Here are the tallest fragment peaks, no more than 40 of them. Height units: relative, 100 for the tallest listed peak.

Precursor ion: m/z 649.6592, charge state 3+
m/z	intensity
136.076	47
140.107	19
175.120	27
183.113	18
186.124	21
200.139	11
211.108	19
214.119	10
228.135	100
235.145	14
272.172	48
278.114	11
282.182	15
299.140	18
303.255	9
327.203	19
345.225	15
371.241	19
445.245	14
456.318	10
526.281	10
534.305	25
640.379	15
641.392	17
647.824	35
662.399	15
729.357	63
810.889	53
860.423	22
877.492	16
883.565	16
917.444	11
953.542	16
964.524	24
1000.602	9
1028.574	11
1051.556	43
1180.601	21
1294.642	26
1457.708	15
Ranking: {"INVYYNESSSQKYVPR": "99%"}
Modifications: none | Elemental formula: C87H131N23O28 | Calculated monoisotopic mass: 1945.9534 Da | Error: +1.2 ppm | Explained intensity: 77% | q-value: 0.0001 | Protein match: Tubulin beta-6 chain (TUBB6, Q9BUF5) | Location: 47-62 | Taxon: Homo sapiens | Observed mass: 1945.956 Da
Peak labels: 136.076: immonium Y, 175.120: y1, 186.124: y3++, 200.139: a2, 211.108: b2-NH3, 214.119: int. NV, 228.135: b2, 272.172: y2, 278.114: int. YN, 327.203: b3, 371.241: y3, 526.281: y9++, 534.305: y4, 647.824: y11++, 662.399: y5, 729.357: y12++, 810.889: y13++, 860.423: y14++, 877.492: y7, 917.444: y15++, 964.524: y8, 1051.556: y9, 1180.601: y10, 1294.642: y11, 1457.708: y12

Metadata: The biological material was derived from Homo sapiens. Experimental condition: strain: U2OS; material: cells (histone gel bands from total extract). The proteins underwent trypsin digestion. MS2 spectra: HCD, acquired on Q Exactive HF.